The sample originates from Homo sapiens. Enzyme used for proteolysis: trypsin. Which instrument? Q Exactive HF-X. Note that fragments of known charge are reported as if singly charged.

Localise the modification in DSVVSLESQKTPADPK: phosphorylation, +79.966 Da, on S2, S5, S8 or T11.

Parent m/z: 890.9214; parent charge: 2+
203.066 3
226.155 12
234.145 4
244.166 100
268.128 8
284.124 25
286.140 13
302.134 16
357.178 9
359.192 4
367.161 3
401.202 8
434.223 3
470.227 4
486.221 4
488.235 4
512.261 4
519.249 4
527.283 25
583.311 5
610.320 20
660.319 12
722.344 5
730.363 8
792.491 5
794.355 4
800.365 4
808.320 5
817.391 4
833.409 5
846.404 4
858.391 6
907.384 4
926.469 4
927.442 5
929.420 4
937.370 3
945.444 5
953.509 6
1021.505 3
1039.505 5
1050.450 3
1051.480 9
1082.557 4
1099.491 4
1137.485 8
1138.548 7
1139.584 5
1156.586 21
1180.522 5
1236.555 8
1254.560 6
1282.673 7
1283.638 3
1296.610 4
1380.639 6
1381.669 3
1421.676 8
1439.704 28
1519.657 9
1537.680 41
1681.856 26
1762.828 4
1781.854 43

A modification at T11 accounts for b8 at 817.391 and b9 at 945.444, whereas one at S8 does not. What is seen for b7 at 730.363, y9 at 1051.480 and y10 at 1180.522 fits T11 and does not fit S5. There is a fit between b3 at 302.134, b4 at 401.202 and y9 at 1051.480 and T11, and none between b3 at 302.134, b4 at 401.202 and y9 at 1051.480 and S2. The site is T11, that is, DSVVSLESQKT(ph)PADPK.

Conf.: confident
Peak annotations:
mz,ion
203.066,b2
226.155,y2-H2O
244.166,y2
284.124,b3-H2O
302.134,b3
359.192,y3
401.202,b4
470.227,b5-H2O
488.235,b5
527.283,y5
583.311,b6-H2O
610.320,y6-H3PO4
730.363,b7
817.391,b8
833.409,y15++
927.442,b9-H2O
945.444,b9
953.509,y9-H3PO4
1051.480,y9
1082.557,y10-H3PO4
1156.586,b11-H3PO4
1180.522,y10
1236.555,b11-H2O
1254.560,b11
1282.673,y12-H3PO4
1380.639,y12
1439.704,b14-H3PO4
1519.657,b14-H2O
1537.680,b14